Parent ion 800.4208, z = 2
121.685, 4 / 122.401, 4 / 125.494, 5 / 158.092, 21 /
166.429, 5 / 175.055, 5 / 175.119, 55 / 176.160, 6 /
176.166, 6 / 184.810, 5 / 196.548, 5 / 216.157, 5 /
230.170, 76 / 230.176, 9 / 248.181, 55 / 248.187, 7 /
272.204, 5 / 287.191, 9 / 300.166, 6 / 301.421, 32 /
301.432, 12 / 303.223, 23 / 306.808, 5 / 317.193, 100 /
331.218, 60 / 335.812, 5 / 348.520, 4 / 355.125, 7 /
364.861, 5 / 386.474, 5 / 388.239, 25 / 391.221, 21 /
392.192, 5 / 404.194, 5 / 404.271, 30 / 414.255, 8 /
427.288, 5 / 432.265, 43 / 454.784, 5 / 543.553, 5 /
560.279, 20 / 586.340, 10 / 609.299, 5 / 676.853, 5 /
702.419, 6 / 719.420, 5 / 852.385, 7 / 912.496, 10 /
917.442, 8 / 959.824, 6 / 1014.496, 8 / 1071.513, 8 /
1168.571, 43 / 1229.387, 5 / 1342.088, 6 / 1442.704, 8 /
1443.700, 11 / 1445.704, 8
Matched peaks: 175.119 is y1 +R, 317.193 is y3 +AA, 560.279 is y6 +AGD, 917.442 is y10, 1014.496 is y11 +P, 1071.513 is y12 +G, 1168.571 is y13 +P, 331.218 is b1 +[+229.1629]-T, 432.265 is b2 +T, 586.340 is b4 +PG, 912.496 is b8, 158.092 is y1-NH3, 300.166 is y3-NH3, 414.255 is b2-H2O, 303.223 is a1, 404.271 is a2, 230.170 is tag ion
Leading candidate: [+229.1629]-TTPGPGTAQAGDAAR
Estimated confidence: 99%
Mods: a TMT 6/10/11-plex tag on the N-terminus
Calculated monoisotopic mass: 1598.8215 Da
Intensity explained: 60%
Backbone bonds with an ion: 9 of 14
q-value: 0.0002
From protein: Synaptogyrin-3 (Syngr3, Q8R191)
Species: Mus musculus

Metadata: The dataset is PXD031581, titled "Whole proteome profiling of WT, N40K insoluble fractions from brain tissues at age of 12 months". The sample is from Mus musculus. Recorded for this sample: run type: fraction series; material: hippocampus; time: 12 months of age; extract: RIPA-insoluble fraction (8 M urea, 2% SDS); tmt mix: wild type and N40K transgenic; fraction: 25. The digest was prepared with trypsin. Fragment spectra were generated by HCD and measured on Q Exactive HF.